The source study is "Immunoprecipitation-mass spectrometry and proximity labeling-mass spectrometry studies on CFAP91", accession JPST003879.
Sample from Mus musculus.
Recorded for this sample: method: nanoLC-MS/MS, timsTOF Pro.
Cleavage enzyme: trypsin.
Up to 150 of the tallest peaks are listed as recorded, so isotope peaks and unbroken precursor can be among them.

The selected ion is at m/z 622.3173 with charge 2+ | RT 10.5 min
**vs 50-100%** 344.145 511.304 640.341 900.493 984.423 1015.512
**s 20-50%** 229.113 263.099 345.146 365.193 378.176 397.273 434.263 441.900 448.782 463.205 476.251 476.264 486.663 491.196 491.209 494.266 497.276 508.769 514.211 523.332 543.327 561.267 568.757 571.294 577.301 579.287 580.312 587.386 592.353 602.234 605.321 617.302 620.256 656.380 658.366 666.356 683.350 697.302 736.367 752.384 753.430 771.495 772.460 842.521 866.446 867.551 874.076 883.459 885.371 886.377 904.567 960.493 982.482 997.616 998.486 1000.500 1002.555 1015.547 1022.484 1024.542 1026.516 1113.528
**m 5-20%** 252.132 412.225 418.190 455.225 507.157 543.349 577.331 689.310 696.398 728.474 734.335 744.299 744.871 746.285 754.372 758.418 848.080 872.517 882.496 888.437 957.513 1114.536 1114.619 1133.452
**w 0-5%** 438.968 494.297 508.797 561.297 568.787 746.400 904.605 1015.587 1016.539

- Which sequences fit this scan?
  LDDFLELNHK
Conf.: 99%

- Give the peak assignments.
  y4 511.30
y5 640.34
y6 753.43
y7 900.49
y8 1015.51
b3 344.15
b4 491.21
y4-NH3 494.27
y7-H2O 882.50
y7-NH3 883.46
y8-NH3 998.49
y9-NH3 1113.53
LNH internal 365.19
y9-NH3 isotope 1114.54

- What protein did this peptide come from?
  Ubiquitin-like domain-containing CTD phosphatase 1 (Ublcp1, Q8BGR9), residues 297 to 306.